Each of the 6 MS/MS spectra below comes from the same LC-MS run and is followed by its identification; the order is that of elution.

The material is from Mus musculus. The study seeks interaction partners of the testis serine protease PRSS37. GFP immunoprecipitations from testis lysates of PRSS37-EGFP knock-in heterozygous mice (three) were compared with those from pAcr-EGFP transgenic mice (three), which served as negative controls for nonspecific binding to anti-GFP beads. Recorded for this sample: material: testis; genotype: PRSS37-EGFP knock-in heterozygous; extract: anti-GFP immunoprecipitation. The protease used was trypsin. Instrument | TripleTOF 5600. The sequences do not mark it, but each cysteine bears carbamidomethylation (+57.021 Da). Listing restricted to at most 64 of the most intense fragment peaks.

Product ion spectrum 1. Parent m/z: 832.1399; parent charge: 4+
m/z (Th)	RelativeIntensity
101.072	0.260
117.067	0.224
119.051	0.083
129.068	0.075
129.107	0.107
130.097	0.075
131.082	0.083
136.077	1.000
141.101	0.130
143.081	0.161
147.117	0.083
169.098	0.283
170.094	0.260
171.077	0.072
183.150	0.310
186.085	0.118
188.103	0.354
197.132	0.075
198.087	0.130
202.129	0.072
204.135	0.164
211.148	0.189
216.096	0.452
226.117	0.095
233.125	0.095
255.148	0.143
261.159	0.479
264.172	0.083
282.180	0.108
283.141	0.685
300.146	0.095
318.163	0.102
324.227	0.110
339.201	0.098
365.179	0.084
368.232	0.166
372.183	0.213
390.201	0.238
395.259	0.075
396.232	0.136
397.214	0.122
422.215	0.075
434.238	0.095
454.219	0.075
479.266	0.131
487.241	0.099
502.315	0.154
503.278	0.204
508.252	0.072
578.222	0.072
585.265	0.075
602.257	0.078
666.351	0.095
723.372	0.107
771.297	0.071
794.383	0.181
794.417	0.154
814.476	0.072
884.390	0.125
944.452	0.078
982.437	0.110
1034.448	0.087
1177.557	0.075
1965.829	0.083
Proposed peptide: APILSDSSCKSAYPGQITSNM[Oxidation]FCAGYLEGGK
Match confidence: 0.90
Mods: oxidation on M21
Formula: C142H221N37O49S3
Error: +6.1 ppm
Bond coverage: 10 of 30
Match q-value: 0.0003
Matched peaks: {"204.14": "y_2", "261.16": "y_3", "131.08": "y_3++", "390.20": "y_4", "503.28": "y_5", "666.35": "y_6", "723.37": "y_7", "794.42": "y_8", "169.10": "b_2", "282.18": "b_3", "395.26": "b_4", "372.18": "y_4-H2O", "264.17": "b_3-H2O", "1177.56": "b_22-H2O++", "141.10": "a_2", "283.14": "internal-PGQ", "101.07": "immonium Q", "136.08": "immonium Y"}

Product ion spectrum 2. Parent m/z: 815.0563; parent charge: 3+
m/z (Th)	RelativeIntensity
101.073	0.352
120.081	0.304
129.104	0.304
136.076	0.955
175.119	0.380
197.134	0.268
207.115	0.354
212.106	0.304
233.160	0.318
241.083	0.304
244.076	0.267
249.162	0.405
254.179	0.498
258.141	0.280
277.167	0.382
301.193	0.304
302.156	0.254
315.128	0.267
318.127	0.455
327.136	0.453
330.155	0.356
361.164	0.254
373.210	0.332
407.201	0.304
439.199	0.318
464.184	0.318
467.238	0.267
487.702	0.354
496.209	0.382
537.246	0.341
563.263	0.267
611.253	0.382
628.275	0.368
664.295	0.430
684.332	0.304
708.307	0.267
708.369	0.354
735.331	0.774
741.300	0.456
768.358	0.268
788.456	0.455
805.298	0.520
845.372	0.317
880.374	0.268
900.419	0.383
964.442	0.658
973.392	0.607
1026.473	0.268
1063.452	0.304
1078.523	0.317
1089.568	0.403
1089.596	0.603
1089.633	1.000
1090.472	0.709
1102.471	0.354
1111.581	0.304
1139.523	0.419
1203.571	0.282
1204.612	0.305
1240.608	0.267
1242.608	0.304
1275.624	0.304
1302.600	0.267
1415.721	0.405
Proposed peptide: CM[Oxidation]RPEDVSVLYITQAQEMEK
Match confidence: 0.90
Mods: oxidation on M2
Formula: C102H167N27O36S3
Error: +9.9 ppm
Bond coverage: 9 of 19
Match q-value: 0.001
Matched peaks: {"407.20": "y_3", "664.30": "y_5", "735.33": "y_6", "964.44": "y_8", "1240.61": "y_10", "464.18": "b_3", "805.30": "b_6", "496.21": "b_8++", "1090.47": "b_9", "1203.57": "b_10", "129.10": "y_1-H2O", "258.14": "y_2-H2O", "845.37": "y_7-H2O", "244.08": "b_2-CH4SO", "741.30": "b_6-CH4SO", "973.39": "b_8-H2O", "487.70": "b_8-NH3++", "1026.47": "b_9-CH4SO", "1415.72": "b_12-CH4SO", "101.07": "immonium Q", "136.08": "immonium Y"}

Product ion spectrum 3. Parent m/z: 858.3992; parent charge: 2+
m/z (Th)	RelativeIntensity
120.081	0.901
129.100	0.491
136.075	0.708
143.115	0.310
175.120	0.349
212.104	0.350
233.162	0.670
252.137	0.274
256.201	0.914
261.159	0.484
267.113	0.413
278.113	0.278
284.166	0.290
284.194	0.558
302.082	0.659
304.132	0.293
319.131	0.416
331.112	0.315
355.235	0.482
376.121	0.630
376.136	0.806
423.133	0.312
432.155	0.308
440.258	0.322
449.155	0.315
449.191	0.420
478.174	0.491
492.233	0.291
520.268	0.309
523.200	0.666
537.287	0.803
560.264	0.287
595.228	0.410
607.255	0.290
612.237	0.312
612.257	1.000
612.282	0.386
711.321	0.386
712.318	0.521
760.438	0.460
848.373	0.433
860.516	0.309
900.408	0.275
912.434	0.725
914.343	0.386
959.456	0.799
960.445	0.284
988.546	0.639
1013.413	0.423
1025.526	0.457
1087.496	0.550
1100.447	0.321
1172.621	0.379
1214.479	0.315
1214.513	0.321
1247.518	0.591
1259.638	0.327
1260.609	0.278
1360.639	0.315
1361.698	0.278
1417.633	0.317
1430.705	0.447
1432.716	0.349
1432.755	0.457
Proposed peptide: LFAGINSVCFDEESK
Match confidence: 0.90
Mods: only the fixed ones
Formula: C75H114N18O26S
Error: -2.0 ppm
Bond coverage: 7 of 14
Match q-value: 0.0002
Matched peaks: {"492.23": "y_4", "607.26": "y_5", "914.34": "y_7", "1013.41": "y_8", "1100.45": "y_9", "1214.51": "y_10", "261.16": "b_2", "129.10": "y_1-H2O", "233.16": "a_2", "120.08": "immonium F"}

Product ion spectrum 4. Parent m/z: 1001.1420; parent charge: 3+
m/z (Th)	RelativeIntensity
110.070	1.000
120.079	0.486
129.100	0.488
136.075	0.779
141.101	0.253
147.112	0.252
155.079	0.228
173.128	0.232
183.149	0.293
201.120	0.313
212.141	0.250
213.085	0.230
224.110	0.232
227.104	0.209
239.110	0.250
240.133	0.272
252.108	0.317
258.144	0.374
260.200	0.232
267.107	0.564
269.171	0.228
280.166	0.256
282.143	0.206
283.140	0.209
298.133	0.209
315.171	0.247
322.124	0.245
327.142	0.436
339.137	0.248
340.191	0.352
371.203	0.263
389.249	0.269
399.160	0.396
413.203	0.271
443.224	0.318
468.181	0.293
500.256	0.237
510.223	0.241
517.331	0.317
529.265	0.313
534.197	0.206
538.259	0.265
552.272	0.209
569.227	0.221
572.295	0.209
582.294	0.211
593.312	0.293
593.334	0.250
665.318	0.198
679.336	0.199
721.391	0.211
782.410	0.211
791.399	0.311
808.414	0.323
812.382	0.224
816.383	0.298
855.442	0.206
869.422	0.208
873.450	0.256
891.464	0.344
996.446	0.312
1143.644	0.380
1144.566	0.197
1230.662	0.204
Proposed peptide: NSHETQFGINHFAGVVYYESQGFLEK
Match confidence: 0.90
Mods: none
Formula: C137H193N35O42
Error: -0.0 ppm
Bond coverage: 5 of 25
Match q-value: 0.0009
Matched peaks: {"147.11": "y_1", "808.41": "y_7", "339.14": "b_3", "468.18": "b_4", "569.23": "b_5", "129.10": "y_1-H2O", "258.14": "y_2-H2O", "996.45": "b_9-H2O", "110.07": "immonium H", "120.08": "immonium F", "136.08": "immonium Y"}

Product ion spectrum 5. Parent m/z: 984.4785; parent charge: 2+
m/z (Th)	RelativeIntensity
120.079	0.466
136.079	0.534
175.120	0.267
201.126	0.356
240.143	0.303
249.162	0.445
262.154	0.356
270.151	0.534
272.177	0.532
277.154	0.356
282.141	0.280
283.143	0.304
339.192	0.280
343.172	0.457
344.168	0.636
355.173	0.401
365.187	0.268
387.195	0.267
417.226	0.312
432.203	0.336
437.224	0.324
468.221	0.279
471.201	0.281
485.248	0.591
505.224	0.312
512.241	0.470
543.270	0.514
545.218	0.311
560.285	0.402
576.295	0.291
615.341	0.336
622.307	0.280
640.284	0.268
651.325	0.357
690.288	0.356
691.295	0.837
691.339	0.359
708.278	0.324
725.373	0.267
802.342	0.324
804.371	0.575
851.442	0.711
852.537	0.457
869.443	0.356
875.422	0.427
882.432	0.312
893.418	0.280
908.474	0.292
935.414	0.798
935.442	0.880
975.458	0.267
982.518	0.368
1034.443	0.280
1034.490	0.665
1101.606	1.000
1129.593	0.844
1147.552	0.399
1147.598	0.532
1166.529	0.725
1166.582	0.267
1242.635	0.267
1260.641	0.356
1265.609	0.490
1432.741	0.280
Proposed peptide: YLDSGGDILVMLGEGGESR
Match confidence: 0.99
Mods: none
Formula: C83H134N22O31S
Error: +6.0 ppm
Bond coverage: 9 of 18
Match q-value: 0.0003
Matched peaks: {"175.12": "y_1", "262.15": "y_2", "691.30": "y_7", "804.37": "y_8", "935.41": "y_9", "468.22": "y_9++", "1034.49": "y_10", "1147.60": "y_11", "1260.64": "y_12", "277.15": "b_2", "708.28": "b_7", "1242.64": "y_12-H2O", "249.16": "a_2", "975.46": "precursor-H2O++"}

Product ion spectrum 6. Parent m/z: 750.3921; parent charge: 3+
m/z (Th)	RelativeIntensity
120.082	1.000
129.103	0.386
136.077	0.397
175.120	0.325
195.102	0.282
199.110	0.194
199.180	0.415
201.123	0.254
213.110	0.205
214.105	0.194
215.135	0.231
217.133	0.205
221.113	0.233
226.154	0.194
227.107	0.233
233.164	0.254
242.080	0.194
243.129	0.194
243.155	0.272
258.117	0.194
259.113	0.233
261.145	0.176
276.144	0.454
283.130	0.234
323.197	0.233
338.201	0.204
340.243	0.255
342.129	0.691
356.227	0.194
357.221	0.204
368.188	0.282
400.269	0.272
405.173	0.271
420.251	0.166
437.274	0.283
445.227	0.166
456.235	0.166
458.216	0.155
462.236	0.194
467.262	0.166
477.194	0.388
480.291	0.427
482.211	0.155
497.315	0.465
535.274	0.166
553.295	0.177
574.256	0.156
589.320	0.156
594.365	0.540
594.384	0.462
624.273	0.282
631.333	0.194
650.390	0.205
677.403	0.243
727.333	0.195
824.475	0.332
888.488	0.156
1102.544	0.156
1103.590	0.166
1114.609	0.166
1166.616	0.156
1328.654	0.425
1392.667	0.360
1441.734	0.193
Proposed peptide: FQELLLLPEDYFM[Oxidation]PPPKR
Match confidence: 0.90
Mods: oxidation on M13
Formula: C107H161N23O28S
Error: -2.6 ppm
Bond coverage: 8 of 17
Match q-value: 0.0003
Matched peaks: {"175.12": "y_1", "400.27": "y_3", "497.32": "y_4", "594.37": "y_5", "888.49": "y_7", "1392.67": "y_11", "405.17": "b_3", "631.33": "b_5", "480.29": "y_4-NH3", "677.40": "y_6-CH4SO", "824.48": "y_7-CH4SO", "1328.65": "y_11-CH4SO", "1441.73": "y_12-CH4SO", "259.11": "b_2-NH3", "342.13": "internal-PED", "120.08": "immonium F", "136.08": "immonium Y"}